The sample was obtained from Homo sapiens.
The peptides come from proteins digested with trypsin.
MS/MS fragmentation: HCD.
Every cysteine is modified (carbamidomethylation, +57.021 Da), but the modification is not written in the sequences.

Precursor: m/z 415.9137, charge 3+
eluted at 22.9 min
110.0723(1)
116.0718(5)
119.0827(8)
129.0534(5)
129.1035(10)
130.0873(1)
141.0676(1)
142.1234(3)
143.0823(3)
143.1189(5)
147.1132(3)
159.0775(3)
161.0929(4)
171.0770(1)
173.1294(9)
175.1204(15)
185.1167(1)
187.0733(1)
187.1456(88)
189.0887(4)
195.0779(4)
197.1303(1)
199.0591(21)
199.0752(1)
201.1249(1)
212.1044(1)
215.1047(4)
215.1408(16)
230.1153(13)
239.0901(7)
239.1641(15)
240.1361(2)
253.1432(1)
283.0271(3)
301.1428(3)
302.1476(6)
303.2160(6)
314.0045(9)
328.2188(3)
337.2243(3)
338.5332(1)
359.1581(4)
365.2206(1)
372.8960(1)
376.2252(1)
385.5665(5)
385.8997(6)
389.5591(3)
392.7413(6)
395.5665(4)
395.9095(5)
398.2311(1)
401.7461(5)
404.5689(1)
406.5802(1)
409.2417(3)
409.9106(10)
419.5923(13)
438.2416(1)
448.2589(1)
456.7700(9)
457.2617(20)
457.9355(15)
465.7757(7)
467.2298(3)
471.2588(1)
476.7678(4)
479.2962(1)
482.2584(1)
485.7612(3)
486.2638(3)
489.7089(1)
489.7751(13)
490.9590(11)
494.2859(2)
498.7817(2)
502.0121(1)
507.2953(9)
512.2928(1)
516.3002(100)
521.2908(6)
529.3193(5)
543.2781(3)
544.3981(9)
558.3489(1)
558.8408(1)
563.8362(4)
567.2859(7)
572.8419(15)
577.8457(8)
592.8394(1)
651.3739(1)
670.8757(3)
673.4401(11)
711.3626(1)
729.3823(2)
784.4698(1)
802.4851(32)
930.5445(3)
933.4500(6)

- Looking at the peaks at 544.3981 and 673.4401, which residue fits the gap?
  The match is glutamate (E): gap 129.0420, residue mass 129.0426.

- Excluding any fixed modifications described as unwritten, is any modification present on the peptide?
  No modifications to list.

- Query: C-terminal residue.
  That is arginine (R).

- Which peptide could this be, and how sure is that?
  #1 TLTQEEKIKR | very high, 99%

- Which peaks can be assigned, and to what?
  {"y1": 175.1204, "a2": 187.1456, "b2-18": 197.1303, "internal-TQ-18": 212.1044, "b2": 215.1408, "internal-TQ": 230.1153, "y2": 303.2160, "y5-18^2+": 328.2188, "y5^2+": 337.2243, "internal-TQE": 359.1581, "y6-18^2+": 392.7413, "y6^2+": 401.7461, "prec-18^3+": 409.9106, "y7-18^2+": 456.7700, "y7-17^2+": 457.2617, "y7^2+": 465.7757, "y8-18^2+": 507.2953, "y8^2+": 516.3002, "y4": 544.3981, "y9-18^2+": 563.8362, "y9^2+": 572.8419, "y5": 673.4401, "y6-18": 784.4698, "y6": 802.4851, "y7": 930.5445}

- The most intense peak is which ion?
  m/z 516.3002 is y8^2+: the last 8 residues (TQEEKIKR), charge 2+.

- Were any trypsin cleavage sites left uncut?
  2 altogether: after K7 and K9.